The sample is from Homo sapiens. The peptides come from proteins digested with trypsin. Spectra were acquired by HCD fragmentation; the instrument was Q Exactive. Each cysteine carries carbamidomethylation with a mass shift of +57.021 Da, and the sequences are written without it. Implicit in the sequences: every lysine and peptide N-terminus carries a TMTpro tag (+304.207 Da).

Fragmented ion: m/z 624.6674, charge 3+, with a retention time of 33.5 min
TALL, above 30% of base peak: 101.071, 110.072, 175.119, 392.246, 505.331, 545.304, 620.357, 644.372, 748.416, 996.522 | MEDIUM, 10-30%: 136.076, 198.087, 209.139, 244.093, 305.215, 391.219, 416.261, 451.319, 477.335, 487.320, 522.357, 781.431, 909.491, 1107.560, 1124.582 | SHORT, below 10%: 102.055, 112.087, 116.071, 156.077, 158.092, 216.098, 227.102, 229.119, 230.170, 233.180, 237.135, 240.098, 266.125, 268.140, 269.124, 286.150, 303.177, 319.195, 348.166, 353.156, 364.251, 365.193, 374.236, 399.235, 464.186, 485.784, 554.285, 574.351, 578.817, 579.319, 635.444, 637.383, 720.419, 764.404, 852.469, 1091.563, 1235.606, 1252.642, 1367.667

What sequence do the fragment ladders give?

Precursor neutral mass is 1870.980 Da (m/z 624.6674, charge state 3+).

The y ladder begins at 19.018 (water plus a proton) and is read from the C-terminus:
y1 175.119: +156.101 = R
y2 303.177: +128.058 = Q
y3 416.261: +113.084 = L/I
y4 545.304: +129.043 = E
y5 644.372: +99.068 = V
y6 781.431: +137.059 = H
y7 852.469: +71.038 = A
y8 909.491: +57.022 = G
y9 996.522: +87.031 = S
y10 1124.582: +128.060 = Q
y11 1252.642: +128.060 = Q
y12 1367.667: +115.025 = perhaps D
Difference between MH+ and the last y ion: 504.32 = a gap, perhaps L/I + S, or T + V, after taking off the terminal +304.21

b ladder, read from the N-terminal end, beginning with a proton (1.007):
b1 392.246: +391.239 = S with the terminal +304.21
b2 505.331: +113.085 = L/I
b3 620.357: +115.026 = perhaps D
b4 748.416: +128.059 = Q
b? 1091.563: +343.147 = an open gap

Together the steps give SL(115.026 Da)QQSGAHVELQR, with each open stretch written as its mass. Mass does not tell L from I, so L stands for either.

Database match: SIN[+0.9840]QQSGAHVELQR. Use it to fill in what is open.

N[+0.9840] accounts for the 115.026 gap (calc. 115.027).
Calculated mass 1870.982 Da; observed 1870.980 Da.

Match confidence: almost certain, 99%
Assignments: immonium H (110.072); b2 (505.331); y5 (644.372); b1 (392.246); b3 (620.357); y4 (545.304); y1 (175.119); y9 (996.522); b4 (748.416); immonium Q (101.071); y6 (781.431); y3 (416.261); y8 (909.491); int. N[+0.9840]Q (244.093); y6^2 (391.219); a2 (477.335); y10 (1124.582); int. HV-CO (209.139); y10-NH3 (1107.560); int. QS-H2O (198.087); b2-H2O (487.320); cleaved tag (305.215); int. HV (237.135); int. GAH (266.125); y2 (303.177); b8 (1091.563); a4 (720.419); int. IN[+0.9840] (229.119); y1-NH3 (158.092); y7 (852.469); int. SGAH (353.156); y11 (1252.642); y10-NH3^2 (554.285); y2-NH3 (286.150); y12 (1367.667); y6-NH3 (764.404); int. QS (216.098); a1 (364.251); immonium E (102.055); y3-NH3 (399.235); immonium R-NH3 (112.087); int. GAHV (365.193); y11-NH3 (1235.606)